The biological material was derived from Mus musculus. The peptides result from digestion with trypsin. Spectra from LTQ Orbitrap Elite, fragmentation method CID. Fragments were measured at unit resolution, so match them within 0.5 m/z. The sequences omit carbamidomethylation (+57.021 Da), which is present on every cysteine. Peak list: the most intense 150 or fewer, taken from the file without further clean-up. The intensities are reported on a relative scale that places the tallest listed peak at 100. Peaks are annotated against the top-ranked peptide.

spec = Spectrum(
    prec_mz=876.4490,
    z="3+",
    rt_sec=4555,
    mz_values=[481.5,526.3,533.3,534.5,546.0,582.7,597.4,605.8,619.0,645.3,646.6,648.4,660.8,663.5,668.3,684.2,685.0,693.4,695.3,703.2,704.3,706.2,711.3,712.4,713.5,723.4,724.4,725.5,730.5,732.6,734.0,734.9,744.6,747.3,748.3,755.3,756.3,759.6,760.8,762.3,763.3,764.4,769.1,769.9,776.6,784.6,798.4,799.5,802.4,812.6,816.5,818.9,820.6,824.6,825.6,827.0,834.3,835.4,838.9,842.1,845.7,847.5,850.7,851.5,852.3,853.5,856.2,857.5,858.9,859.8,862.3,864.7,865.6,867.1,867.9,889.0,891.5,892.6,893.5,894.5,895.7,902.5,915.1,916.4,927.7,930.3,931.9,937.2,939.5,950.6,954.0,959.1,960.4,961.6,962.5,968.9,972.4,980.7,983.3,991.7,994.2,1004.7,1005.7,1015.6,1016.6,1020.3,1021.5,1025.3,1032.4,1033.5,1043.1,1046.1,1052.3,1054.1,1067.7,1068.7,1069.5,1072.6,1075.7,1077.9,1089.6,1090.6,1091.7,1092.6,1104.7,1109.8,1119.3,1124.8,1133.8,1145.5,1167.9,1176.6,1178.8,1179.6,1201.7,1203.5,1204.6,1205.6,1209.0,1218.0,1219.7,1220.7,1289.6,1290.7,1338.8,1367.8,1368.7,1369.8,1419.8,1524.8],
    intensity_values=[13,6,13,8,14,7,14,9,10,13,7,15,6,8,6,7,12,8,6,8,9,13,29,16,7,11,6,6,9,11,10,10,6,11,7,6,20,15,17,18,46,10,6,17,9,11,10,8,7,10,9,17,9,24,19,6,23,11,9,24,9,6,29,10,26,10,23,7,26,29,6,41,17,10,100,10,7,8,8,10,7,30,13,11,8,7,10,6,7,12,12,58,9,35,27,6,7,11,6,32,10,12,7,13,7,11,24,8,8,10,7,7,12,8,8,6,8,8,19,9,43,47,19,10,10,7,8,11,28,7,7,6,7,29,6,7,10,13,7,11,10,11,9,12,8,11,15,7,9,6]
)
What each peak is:
- 526.3: y4+
- 597.4: y5+
- 711.3: y6+
- 824.6: y7+
- 961.6: y8+
- 1032.4: y9+
- 1089.6: y10+
- 1289.6: y12+
- 645.3: y12++
- 759.6: y14++
- 1178.8: y22++
- 1338.8: b12+
- 798.4: b15++
- 834.3: b16++
- 902.5: b17++
- 959.1: b18++
- 1176.6: b22++
- 712.4: y6+ iso1
- 962.5: y8+ iso1
Top candidate: N(deam)RPGNALEKEVESIGAHLNAYSTR
Confidence: 0.15
Lower-ranked matches: NRPGN(deam)ALEKEVESIGAHLNAYSTR (0.10); NRPGNALEKEVESIGAHLNAYSTR picked at isotope +1 (0.05)